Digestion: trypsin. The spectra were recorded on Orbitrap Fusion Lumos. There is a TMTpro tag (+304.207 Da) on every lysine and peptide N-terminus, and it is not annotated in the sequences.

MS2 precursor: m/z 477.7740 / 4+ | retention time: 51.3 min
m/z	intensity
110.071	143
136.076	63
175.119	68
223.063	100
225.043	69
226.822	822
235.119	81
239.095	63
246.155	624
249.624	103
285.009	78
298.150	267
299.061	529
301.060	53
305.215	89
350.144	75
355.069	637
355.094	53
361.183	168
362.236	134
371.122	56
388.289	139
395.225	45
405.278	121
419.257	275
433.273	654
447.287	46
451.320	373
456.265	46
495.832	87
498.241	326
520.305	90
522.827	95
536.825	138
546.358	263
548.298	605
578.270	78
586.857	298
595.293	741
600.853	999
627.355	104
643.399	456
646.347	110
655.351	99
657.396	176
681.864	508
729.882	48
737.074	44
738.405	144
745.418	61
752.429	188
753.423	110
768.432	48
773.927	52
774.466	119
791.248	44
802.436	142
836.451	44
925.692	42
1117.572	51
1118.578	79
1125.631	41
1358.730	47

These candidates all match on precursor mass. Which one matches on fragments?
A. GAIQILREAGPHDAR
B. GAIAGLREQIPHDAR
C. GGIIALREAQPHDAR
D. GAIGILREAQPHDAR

The answer is B. For the b and y ions, the match counts are 15 for A, 17 for B, 13 for C and 15 for D.

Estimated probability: 99%
Labelled peaks: 110.07 [imm. H] | 175.12 [y1] | 235.12 [int. PH] | 246.16 [y2] | 249.62 [y4++] | 298.15 [y5++] | 305.22 [whole tag] | 350.14 [int. PHD] | 361.18 [y3] | 362.24 [b1] | 405.28 [a2] | 433.27 [b2] | 498.24 [y4] | 536.83 [b8++] | 546.36 [b3] | 578.27 [y5-NH3] | 595.29 [y5] | 600.85 [b9++] | 646.35 [y11++] | 657.40 [b10++] | 681.86 [y12++] | 738.41 [y13++] | 773.93 [y14++]